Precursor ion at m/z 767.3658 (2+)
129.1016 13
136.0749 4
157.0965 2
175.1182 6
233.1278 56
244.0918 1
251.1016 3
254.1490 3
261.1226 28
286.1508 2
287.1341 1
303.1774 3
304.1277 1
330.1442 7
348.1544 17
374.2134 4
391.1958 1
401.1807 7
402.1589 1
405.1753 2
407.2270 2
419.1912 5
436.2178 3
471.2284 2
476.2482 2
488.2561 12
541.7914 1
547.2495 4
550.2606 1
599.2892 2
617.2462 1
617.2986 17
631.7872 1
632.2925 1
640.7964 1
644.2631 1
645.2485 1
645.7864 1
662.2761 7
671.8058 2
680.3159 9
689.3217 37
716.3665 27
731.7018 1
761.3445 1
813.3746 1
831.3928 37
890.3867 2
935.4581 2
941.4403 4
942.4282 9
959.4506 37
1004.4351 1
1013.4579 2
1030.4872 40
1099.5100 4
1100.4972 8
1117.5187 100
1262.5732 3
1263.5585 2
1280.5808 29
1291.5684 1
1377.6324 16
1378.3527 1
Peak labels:
| m/z | ion |
|---|---|
| 129.1016 | a(2) |
| 136.0749 | immonium Y |
| 157.0965 | b(2) |
| 175.1182 | y(1) |
| 233.1278 | internal PY-CO |
| 244.0918 | internal QD |
| 251.1016 | internal YS |
| 254.1490 | b(3) |
| 261.1226 | internal PY |
| 286.1508 | y(2)-NH3 |
| 287.1341 | internal SAQ |
| 303.1774 | y(2) |
| 330.1442 | internal PYS-H2O |
| 348.1544 | internal PYS |
| 374.2134 | y(3) |
| 402.1589 | internal SAQD |
| 419.1912 | internal PYSA |
| 471.2284 | y(4)-NH3 |
| 488.2561 | y(4) |
| 547.2495 | internal PYSAQ |
| 550.2606 | y(10)-H2O^2+ |
| 599.2892 | y(5)-H2O |
| 617.2986 | y(5) |
| 631.7872 | y(11)-H2O^2+ |
| 632.2925 | y(11)-H2O^2+ M+1 |
| 640.7964 | y(11)^2+ |
| 662.2761 | internal PYSAQD |
| 680.3159 | y(12)-H2O^2+ |
| 689.3217 | y(12)^2+ |
| 716.3665 | y(6) |
| 813.3746 | y(7)-H2O |
| 831.3928 | y(7) |
| 941.4403 | y(8)-H2O |
| 942.4282 | y(8)-NH3 |
| 959.4506 | y(8) |
| 1013.4579 | y(9)-NH3 |
| 1030.4872 | y(9) |
| 1099.5100 | y(10)-H2O |
| 1100.4972 | y(10)-NH3 |
| 1117.5187 | y(10) |
| 1262.5732 | y(11)-H2O |
| 1263.5585 | y(11)-NH3 |
| 1280.5808 | y(11) |
| 1377.6324 | y(12) |
Ranking:
* GVPYSAQDVENAQR (99%)
Modifications: none; Theoretical neutral mass: 1532.7219 Da; Precursor error: -3.2 ppm; Share of listed intensity explained: 94%; Backbone bonds with an ion: 12 of 13; Protein: cytochrome-c oxidase (Fjoh_2537, A5FGW0); Residues: 649-662; Precursor neutral mass: 1532.717 Da; Specificity: one end was not made by the enzyme

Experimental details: The sample derives from Flavobacterium johnsoniae UW101. Sample conditions: strain: UW101; extract: SDS-PAGE gel bands, trypsin digest. Digestion: trypsin. The data come from Orbitrap Fusion Lumos.